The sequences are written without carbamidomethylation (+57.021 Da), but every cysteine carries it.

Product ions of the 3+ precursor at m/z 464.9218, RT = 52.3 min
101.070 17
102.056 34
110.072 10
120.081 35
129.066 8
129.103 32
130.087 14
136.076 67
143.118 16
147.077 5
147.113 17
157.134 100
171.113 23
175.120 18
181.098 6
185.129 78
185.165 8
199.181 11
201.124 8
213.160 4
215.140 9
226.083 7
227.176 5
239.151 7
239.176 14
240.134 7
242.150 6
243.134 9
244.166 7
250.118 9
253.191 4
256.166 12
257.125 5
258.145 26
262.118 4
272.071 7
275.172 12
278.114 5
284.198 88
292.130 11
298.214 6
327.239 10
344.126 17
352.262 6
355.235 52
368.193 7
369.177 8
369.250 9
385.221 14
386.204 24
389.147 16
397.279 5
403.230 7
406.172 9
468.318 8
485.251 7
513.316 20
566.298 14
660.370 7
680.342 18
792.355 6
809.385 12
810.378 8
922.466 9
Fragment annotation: 175.12 [y1+]; 660.37 [y5+]; 147.08 [a2+]; 102.06 [immonium E]; 120.08 [immonium F]
Top candidate: SSLFNALLKEDR
Estimated probability: 0.55
Neutral mass: 1391.744 Da
Probable second peptide in the scan: ALVAIIENYQQK/3 at m/z 463.93, with 147.11 [y1+]; 185.13 [b2+]; 275.17 [y2+]; 284.20 [b3+]; 355.24 [b4+]; 403.23 [y3+]; 468.32 [b5+]; 809.39 [y6+]; 922.47 [y7+]

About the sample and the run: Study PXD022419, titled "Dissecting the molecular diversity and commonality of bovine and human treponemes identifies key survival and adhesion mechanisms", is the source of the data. Experimental condition: material: cell pellet. Cleaved with trypsin. Source instrument: Q Exactive.